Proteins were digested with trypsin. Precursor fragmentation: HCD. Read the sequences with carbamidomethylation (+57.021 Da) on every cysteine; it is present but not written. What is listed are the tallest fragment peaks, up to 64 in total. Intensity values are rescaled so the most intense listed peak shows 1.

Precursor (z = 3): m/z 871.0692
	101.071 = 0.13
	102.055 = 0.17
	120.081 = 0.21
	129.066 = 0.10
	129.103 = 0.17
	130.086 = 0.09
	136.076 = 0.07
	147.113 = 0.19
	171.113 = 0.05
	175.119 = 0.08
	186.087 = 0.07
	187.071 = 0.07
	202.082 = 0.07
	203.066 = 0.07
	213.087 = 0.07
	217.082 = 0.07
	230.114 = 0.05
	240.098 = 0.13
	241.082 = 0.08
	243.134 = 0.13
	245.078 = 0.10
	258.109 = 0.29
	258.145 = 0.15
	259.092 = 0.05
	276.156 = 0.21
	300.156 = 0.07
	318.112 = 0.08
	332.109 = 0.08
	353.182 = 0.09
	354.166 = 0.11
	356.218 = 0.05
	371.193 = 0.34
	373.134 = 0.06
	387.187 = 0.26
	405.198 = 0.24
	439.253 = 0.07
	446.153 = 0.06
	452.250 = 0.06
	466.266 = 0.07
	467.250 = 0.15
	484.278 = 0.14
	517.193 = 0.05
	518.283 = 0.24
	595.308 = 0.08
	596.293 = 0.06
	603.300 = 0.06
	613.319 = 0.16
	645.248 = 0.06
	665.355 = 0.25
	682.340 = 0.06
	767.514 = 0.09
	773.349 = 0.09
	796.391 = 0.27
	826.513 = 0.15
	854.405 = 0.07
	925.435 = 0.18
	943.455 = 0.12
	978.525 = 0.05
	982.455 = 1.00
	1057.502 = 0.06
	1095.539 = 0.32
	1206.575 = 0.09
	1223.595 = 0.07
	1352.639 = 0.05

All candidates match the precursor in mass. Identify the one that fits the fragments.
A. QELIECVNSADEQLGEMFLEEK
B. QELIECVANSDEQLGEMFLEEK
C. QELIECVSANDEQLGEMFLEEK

The answer is B. The b and y ion matches total 16 for A, 18 for B and 16 for C.

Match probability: 99%
Fragment annotation: 147.113 y1; 276.156 y2; 405.198 y3; 518.283 y4; 665.355 y5; 796.391 y6; 925.435 y7; 982.455 y8; 1095.539 y9; 1223.595 y10; 1352.639 y11; 258.109 b2; 371.193 b3; 484.278 b4; 613.319 b5; 773.349 b6; 943.455 b8; 1057.502 b9; 129.103 y1-H2O; 130.086 y1-NH3; 258.145 y2-H2O; 387.187 y3-H2O; 1206.575 y10-NH3; 603.300 y10-H2O++; 240.098 b2-H2O; 241.082 b2-NH3; 353.182 b3-H2O; 354.166 b3-NH3; 466.266 b4-H2O; 467.250 b4-NH3; 595.308 b5-H2O; 596.293 b5-NH3; 854.405 b7-H2O; 101.071 a1; 230.114 a2; 171.113 internal-VA; 186.087 internal-AN; 187.071 internal-GE; 202.082 internal-NS; 203.066 internal-SD; 217.082 internal-DE-CO; 243.134 internal-EL; 245.078 internal-DE; 259.092 internal-EE; 300.156 internal-LGE; 318.112 internal-GEM; 332.109 internal-SDE; 356.218 internal-ELI; 373.134 internal-DEQ; 446.153 internal-NSDE; 102.055 imm. E; 120.081 imm. F